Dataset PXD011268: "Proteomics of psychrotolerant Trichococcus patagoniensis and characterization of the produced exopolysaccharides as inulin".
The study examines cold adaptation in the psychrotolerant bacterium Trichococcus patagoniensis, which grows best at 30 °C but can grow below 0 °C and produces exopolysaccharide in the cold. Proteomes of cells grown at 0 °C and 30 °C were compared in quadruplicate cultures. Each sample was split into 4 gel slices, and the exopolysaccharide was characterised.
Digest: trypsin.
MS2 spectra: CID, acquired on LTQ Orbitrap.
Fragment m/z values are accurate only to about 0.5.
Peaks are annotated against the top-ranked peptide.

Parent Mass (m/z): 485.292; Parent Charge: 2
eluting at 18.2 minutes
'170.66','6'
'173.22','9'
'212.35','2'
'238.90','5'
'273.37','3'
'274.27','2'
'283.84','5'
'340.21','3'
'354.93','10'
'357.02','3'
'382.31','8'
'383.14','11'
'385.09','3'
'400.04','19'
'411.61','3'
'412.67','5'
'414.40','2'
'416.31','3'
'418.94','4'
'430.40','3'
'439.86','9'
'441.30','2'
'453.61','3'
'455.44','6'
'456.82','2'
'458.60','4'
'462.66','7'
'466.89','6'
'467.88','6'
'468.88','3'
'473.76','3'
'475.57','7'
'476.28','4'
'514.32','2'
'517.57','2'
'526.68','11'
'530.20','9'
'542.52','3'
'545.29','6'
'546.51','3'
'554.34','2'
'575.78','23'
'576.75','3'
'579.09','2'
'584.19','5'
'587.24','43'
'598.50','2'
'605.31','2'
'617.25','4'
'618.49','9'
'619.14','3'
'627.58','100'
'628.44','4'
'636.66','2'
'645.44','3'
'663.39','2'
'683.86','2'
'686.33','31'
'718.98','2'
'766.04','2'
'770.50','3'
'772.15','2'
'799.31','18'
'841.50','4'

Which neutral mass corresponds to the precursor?
Applying (m/z − 1.00728) × 2 yields 968.569 Da.

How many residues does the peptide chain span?
11 residues.

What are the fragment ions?
530.20 (y6), 587.24 (y7), 686.33 (y8), 799.31 (y9), 400.04 (y9^2), 383.14 (b4)

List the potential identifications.
* VALVGPTGAGK, probability 0.95

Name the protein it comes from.
ATP-binding cassette subfamily B protein (C8U37_103171, A0A2T5IPM7), residues 409 to 419 (not unique: other genes encoding it, 1).